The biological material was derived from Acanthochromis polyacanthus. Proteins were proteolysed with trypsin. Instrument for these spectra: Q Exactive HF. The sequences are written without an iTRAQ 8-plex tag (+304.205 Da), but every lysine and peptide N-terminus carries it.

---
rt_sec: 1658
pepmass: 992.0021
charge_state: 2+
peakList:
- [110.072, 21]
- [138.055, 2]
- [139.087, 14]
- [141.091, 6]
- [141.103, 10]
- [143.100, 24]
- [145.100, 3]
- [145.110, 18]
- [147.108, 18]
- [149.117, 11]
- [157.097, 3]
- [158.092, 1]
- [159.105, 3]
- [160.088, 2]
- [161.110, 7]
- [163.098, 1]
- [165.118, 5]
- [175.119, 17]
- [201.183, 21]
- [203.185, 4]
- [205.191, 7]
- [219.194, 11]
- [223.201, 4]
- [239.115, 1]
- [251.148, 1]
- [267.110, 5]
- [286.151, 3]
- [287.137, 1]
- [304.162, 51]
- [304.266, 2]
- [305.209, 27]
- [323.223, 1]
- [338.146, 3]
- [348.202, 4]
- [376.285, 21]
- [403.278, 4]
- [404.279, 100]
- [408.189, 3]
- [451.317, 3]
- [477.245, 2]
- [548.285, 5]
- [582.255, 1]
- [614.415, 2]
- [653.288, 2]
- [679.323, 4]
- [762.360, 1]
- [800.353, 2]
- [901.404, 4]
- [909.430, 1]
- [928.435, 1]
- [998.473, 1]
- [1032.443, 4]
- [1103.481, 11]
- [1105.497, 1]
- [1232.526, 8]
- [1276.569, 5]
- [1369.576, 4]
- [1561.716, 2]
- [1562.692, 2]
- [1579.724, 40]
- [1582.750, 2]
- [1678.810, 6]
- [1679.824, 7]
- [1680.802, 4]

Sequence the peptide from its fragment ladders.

Charge 2+ and m/z 992.0021 put the neutral mass of the precursor at 1981.990 Da.

y series, reading in from the C-terminus, initial value water plus a proton (19.018):
y1 175.119: +156.101 = R
y2 304.162: +129.043 = E
y4 582.255: +278.093 = a gap that fits D + Y, or F + M, or M + M(+15.99) (order open)
y5 653.288: +71.033 = A
y6 800.353: +147.065 = F
y7 901.404: +101.051 = T
y8 1032.443: +131.039 = M
y9 1103.481: +71.038 = A
y10 1232.526: +129.045 = E
y11 1369.576: +137.050 = H
y13 1579.724: +210.148 = a gap that fits L/I + P (order open)
From the end of the y ladder to the whole peptide (MH+): 403.27 = V with the terminal +304.21

The b-ion series, read from the N-terminus, with a start of 1.007 (one proton):
b1 404.279: +403.272 = V with the terminal +304.21
b3 614.415: +210.136 = a gap that fits L/I + P (order open)
b ion 1679.824: +1065.409 = an unread stretch
Subtract the last b ion from the whole peptide (MH+, less water): 285.16 = a gap that fits E + R, or V + W (order open)

Combined: V(210.136 Da)HEAMTFA(278.093 Da)ER. These steps give only the mass of each gap.

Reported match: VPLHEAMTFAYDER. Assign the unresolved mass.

210.136 = PL (calculated 210.137)
278.093 = YD (calculated 278.090)
The peptide's calculated mass is 1981.987 Da.

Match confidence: 99%
Identified fragments: 404.279 is b1; 304.162 is y2; 1579.724 is y13; 110.072 is Imm-H; 376.285 is a1; 175.119 is y1; 1103.481 is y9; 1232.526 is y10; 1679.824 is b12; 548.285 is internal PLHEA; 267.110 is internal HE; 1369.576 is y11; 1032.443 is y8; 348.202 is internal PLH; 901.404 is y7; 679.323 is internal PLHEAM; 338.146 is internal HEA; 286.151 is y2-H2O; 614.415 is b3; 477.245 is internal PLHE; 1562.692 is y13-NH3; 1561.716 is y13-H2O; 800.353 is y6; 653.288 is y5; 251.148 is internal LH; 239.115 is internal HE-CO; 158.092 is y1-NH3; 582.255 is y4; 287.137 is y2-NH3